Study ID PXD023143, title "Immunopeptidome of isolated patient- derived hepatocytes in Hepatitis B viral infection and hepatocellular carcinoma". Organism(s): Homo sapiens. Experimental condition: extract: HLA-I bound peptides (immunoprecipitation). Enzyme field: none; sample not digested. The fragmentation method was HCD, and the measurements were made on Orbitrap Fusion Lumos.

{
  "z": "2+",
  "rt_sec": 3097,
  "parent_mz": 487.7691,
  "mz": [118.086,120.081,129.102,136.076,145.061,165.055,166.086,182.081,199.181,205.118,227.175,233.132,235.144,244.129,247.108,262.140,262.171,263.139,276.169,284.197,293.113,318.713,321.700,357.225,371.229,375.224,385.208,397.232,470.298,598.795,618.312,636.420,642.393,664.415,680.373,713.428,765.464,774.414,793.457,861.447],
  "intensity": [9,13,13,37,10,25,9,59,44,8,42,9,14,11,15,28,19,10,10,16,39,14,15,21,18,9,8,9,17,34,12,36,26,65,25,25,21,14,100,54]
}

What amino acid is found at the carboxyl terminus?
Residue: tyrosine (Y).

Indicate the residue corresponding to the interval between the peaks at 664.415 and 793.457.
Spacing 129.042 -> glutamate (E), residue mass 129.043.

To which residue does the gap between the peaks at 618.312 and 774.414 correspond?
Gap of 156.102 observed, consistent with residue mass 156.101 for arginine (R).

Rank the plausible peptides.
ISRPPLEY
Confidence in the match: 0.99

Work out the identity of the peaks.
182.081 y1, 618.312 y5, 774.414 y6, 861.447 y7, 357.225 b3, 276.169 b5++, 664.415 b6, 793.457 b7, 397.232 b7++, 293.113 y2-H2O, 636.420 a6, 765.464 a7, 136.076 imm. Y

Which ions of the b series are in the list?
b3, b5, b6 and b7.

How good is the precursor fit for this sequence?
m/z (calc) = 487.7689; error = +0.4 ppm.